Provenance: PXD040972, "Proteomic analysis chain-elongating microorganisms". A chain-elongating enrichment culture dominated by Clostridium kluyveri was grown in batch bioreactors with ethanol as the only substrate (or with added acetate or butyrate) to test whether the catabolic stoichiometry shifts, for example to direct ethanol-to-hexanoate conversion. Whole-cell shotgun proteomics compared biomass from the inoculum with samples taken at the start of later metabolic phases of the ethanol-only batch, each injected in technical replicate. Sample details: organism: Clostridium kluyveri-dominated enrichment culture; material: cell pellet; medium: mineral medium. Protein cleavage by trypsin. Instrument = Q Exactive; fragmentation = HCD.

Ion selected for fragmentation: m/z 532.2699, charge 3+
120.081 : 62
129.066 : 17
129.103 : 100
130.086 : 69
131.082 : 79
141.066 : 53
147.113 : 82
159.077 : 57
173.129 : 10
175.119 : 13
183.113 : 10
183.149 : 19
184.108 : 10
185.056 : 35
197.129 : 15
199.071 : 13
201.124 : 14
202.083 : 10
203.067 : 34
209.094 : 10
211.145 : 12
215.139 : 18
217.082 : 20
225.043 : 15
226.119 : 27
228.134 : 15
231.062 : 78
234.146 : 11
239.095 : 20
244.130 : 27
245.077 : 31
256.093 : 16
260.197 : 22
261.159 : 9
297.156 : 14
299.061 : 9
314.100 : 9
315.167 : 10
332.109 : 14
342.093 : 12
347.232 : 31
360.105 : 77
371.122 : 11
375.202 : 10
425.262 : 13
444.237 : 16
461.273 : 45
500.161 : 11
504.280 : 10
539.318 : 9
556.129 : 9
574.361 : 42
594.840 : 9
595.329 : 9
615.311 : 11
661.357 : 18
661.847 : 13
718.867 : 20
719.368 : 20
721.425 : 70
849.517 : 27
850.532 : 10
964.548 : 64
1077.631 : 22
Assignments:
- imm. F, 120.08
- y1-18, 129.10
- y1-17, 130.09
- a2, 131.08
- b2-18, 141.07
- y1, 147.11
- b2, 159.08
- int SI-28, 173.13
- int SI-18, 183.11
- int TD-18, 199.07
- int SI, 201.12
- int NS, 202.08
- int DD-28, 203.07
- int TD, 217.08
- int LN, 228.13
- int DD, 231.06
- int DK, 244.13
- int DE, 245.08
- b3-18, 256.09
- y2, 260.20
- int FL, 261.16
- int LNS-18, 297.16
- int TDD-18, 314.10
- int LNS, 315.17
- int TDD, 332.11
- int DDE-18, 342.09
- y3, 347.23
- int DDE, 360.11
- b4-18, 371.12
- int FLN, 375.20
- y7^2+, 425.26
- y4, 461.27
- b5-18, 500.16
- int IDKF, 504.28
- y9^2+, 539.32
- y5, 574.36
- y10-18^2+, 594.84
- y10-17^2+, 595.33
- y11^2+, 661.36
- y12^2+, 718.87
- y12^2+ isotope, 719.37
- y6, 721.43
- y7, 849.52
- y8, 964.55
- y9, 1077.63
Interpretation: GTDDEIDKFLNSIK (99%)
Formula: C69H111N17O26; Monoisotopic mass: 1593.7886 Da; Explained intensity: 83%; Precursor neutral mass: 1593.788 Da